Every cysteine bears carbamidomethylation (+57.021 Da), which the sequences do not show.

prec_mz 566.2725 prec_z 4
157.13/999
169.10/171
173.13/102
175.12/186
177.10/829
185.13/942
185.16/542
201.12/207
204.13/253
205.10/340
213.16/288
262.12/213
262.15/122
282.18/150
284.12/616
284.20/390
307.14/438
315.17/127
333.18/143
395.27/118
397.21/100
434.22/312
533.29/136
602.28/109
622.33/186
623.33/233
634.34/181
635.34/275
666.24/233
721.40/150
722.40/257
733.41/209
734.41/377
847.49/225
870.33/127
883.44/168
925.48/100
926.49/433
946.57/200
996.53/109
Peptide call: TADAKDPLAIPADLGFDEDCK (prob. 90%)
Explained intensity: 10%
Neutral mass: 2261.061 Da
Marked peaks: [(307.14, "y2"), (602.28, "b6"), (666.24, "y5"), (870.33, "y7"), (883.44, "b9"), (996.53, "b10")]
Apparently also in the isolation window: AIVIVTVTEGK (2+), giving b2 185.13, y2 204.13, b3 284.20, y3 333.18, y4 434.22, y5 533.29, y6 634.34, y7 733.41

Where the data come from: Digested with trypsin. Fragmentation type: HCD.